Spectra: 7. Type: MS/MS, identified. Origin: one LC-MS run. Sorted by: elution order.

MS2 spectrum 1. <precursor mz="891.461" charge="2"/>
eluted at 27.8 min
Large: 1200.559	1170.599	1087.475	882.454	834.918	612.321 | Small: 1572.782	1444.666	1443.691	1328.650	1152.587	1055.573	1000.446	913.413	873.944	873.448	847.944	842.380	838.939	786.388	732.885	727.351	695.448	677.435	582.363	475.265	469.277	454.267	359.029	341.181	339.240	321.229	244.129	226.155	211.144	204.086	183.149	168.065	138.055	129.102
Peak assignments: y4 at 475.265, y5 +H at 612.321, y6 +D at 727.351, y7 +D at 842.380, y8 +A at 913.413, y9 +S at 1000.446, y10 +S at 1087.475, y11 +L at 1200.559, y12 +K at 1328.650, y13 +D at 1443.691, y14++ +K at 786.388, y15++ +P at 834.918, b2 +LP at 211.144, b3 +K at 339.240, b4 +D at 454.267, b5 +K at 582.363, b6 +L at 695.448, b10 at 1055.573, b11 +D at 1170.599, b15++ at 838.939, b3-H2O at 321.229, b6-H2O at 677.435, b11-H2O at 1152.587, a2 at 183.149, prec-H2O++ at 882.454, internal PK at 226.155, internal KD at 244.129, internal PKD at 341.181, internal PKDK at 469.277
Sequence: LPKDKLSSADDHRVNS, confident, 99%
Modified residues: none
Taxon: Homo sapiens

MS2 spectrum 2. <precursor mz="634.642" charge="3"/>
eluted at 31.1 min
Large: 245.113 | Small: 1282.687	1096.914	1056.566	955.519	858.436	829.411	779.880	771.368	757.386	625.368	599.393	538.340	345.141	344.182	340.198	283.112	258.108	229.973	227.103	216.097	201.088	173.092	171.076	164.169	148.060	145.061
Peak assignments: y1 +E at 148.060, y2 +P at 245.113, y3 +V at 344.182, b2 +SG at 145.061, b3 +A at 216.097, b4 +E at 345.141, b16++ at 829.411, y2-H2O at 227.103, internal AE-CO at 173.092, internal AE at 201.088, internal EQ at 258.108, internal PNK at 340.198
Sequence: SGAEEQTSKDSPNKVVPE, probable, 90%
Modified residues: none
Taxon: Homo sapiens

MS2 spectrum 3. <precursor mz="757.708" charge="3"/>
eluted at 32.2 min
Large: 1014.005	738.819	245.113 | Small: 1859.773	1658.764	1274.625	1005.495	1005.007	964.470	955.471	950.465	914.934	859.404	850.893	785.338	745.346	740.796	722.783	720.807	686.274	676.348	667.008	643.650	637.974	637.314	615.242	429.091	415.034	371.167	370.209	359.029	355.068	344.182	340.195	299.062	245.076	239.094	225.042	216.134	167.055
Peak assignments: y2 +PE at 245.113, y3 +V at 344.182, b4 at 370.209, b15++ at 745.346, b17++ +PN at 850.893, b18++ +K at 914.934, b19++ +V at 964.470, b20++ +V at 1014.005, b19-H2O++ at 955.471, b20-H2O++ at 1005.007, b20-NH3++ at 1005.495, internal SK at 216.134, internal PNK at 340.195
Sequence: GPSKSGAEEQTSKDSPNKVVPE, probable, 90%
Modified residues: none
Taxon: Homo sapiens

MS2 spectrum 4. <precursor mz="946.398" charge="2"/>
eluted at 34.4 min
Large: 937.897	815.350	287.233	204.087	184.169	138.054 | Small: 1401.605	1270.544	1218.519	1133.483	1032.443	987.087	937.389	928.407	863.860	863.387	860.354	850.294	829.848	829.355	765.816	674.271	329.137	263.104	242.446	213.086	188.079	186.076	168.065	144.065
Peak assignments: y6 at 674.271, y9 +SRD at 1032.443, y10 +T at 1133.483, y11 +H at 1270.544, y13++ +EM at 765.816, y14++ +V at 815.350, b2 +FD at 263.104, b7 at 860.354, b10 +SRD at 1218.519, b14++ at 829.355, b15-H2O++ at 863.860, prec-H2O++ at 937.389, prec-NH3++ at 937.897
Sequence: FDVEMHTSRDHSSQSE, confident, 99%
Modified residues: none
Taxon: Homo sapiens

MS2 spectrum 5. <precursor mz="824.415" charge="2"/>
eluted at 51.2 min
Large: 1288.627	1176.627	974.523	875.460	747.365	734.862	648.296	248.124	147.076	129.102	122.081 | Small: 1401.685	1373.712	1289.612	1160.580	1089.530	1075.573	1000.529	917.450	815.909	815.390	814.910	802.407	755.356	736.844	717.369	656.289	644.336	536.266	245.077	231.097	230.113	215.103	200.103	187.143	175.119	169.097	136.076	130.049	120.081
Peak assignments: y1 +R at 175.119, y5 at 648.296, y6 +V at 747.365, y7 +K at 875.460, y8 +V at 974.523, y9 +T at 1075.573, y10 +T at 1176.627, y12++ +EQ at 717.369, b2 +VD at 215.103, b9 at 1000.529, y11-NH3++ at 644.336, b6-H2O at 656.289, b7-H2O at 755.356, prec-NH3++ at 815.909, internal QT at 230.113, internal DE at 245.077
Sequence: VDEQTTVKVPMMNR, confident, 99%
Modified residues: none
Taxon: Bos taurus

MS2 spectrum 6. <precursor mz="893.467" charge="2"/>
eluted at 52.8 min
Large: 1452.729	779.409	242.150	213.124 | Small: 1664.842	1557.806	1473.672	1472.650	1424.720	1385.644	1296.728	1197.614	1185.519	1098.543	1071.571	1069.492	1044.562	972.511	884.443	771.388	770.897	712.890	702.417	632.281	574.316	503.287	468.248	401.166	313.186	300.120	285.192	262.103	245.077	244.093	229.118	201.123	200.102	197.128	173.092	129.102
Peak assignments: y2 +QD at 262.103, y4 +KI at 503.287, y5 +A at 574.316, y6 +K at 702.417, y9 +ENV at 1044.562, y14 at 1557.806, y14++ at 779.409, b2 +VE at 229.118, y2-H2O at 244.093, y2-NH3 at 245.077, y14-NH3++ at 770.897, a2 at 201.123, prec-H2O++ at 884.443, internal PSD at 300.120, internal PSDT at 401.166
Sequence: VEPSDTIENVKAKIQD, probable, 90%
Modified residues: none

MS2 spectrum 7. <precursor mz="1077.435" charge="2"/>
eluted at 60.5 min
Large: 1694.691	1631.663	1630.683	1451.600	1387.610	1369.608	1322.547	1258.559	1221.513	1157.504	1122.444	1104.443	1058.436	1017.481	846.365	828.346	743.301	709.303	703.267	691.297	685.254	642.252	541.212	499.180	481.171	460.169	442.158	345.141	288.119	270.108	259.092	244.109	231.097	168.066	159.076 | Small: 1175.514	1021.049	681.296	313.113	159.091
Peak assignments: y4 at 541.212, y6 +PA at 709.303, y7 +H at 846.365, y9 +EM[Oxidation] at 1122.444, y10 +V at 1221.513, y11 +T at 1322.547, y12 +E at 1451.600, y14 +GW at 1694.691, b5 at 460.169, b7 +GW at 703.267, y2-H2O at 259.092, y6-H2O at 691.297, y7-H2O at 828.346, y9-CH4SO at 1058.436, y9-H2O at 1104.443, y10-CH4SO at 1157.504, y11-CH4SO at 1258.559, b4-H2O at 313.113, b5-H2O at 442.158, b6-H2O at 499.180, b7-H2O at 685.254, internal TG at 159.076, internal ET at 231.097, internal GW at 244.109, internal TGE-H2O at 270.108, internal TGE at 288.119, internal TGEG at 345.141, immonium W at 159.091
Sequence: GDTGEGWETVEM[Oxidation]HPAYTEE, probable, 90%
Modified residues: oxidation on M12
Taxon: Homo sapiens

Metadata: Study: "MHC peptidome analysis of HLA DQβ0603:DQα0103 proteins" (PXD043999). Organism of origin: Homo sapiens. Conditions of this sample: material: EBV-transformed B cell line, HLA-DQ peptidome. Enzyme field: none; sample not digested. Acquisition details: instrument Q Exactive, fragmentation HCD.